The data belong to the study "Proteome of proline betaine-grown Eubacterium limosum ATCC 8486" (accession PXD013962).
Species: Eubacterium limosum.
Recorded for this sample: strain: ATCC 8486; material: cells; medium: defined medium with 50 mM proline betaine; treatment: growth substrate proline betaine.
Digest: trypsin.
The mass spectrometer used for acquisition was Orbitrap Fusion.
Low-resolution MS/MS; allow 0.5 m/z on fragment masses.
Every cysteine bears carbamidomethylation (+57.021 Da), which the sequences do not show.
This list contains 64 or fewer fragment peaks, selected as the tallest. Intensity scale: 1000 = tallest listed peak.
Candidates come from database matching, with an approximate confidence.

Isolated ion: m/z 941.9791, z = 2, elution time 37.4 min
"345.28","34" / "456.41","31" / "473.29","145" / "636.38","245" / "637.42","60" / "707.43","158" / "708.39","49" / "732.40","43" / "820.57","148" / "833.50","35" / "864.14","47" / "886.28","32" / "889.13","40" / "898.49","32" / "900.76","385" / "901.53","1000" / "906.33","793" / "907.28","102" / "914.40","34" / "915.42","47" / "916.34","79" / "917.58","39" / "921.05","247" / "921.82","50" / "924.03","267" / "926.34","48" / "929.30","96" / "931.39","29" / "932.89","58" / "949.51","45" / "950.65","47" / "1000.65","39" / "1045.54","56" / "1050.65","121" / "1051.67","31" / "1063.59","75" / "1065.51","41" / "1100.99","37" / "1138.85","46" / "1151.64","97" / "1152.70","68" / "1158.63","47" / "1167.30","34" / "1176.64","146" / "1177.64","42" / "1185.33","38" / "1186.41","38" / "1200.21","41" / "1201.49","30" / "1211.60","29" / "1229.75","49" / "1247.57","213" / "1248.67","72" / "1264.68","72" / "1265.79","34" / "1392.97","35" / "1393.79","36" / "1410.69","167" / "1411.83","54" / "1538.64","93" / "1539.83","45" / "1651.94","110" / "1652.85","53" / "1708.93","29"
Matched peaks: y3 +LGR at 345.28, y4 +Q at 473.29, y5 +Y at 636.38, y6 +A at 707.43, y7 +L at 820.57, y8 +E at 949.51, y9 +T at 1050.65, y10 +T at 1151.64, y11 +L at 1264.68, y12 +E at 1393.79, y15(2+) +FGE at 864.14, b7 at 732.40, b8 +T at 833.50, b10 +TE at 1063.59, b11 +L at 1176.64, b12 +A at 1247.57, b13 +Y at 1410.69, b14 +Q at 1538.64, b15 +L at 1651.94, b10-18 at 1045.54, b11-18 at 1158.63, b12-18 at 1229.75, y5 isotope at 637.42, y6 isotope at 708.39, y9 isotope at 1051.67, y10 isotope at 1152.70, b11 isotope at 1177.64, b12 isotope at 1248.67, y11 isotope at 1265.79, b13 isotope at 1411.83, b14 isotope at 1539.83, b15 isotope at 1652.85
Hits:
* GVFGEELTTELAYQLGR [very strong, 99%]
Modified residues: none
Theoretical neutral mass: 1881.9472 Da
Precursor error: -1.9 ppm
Bonds covered: 12 of 16
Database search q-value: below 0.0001
Protein match: Phosphoglucosamine mutase (glmM, A0AAC9QWW3)
Species: Eubacterium limosum
Precursor neutral mass: 1881.944 Da
Order taken from the database: G1-V2, F3-E5, G16-R17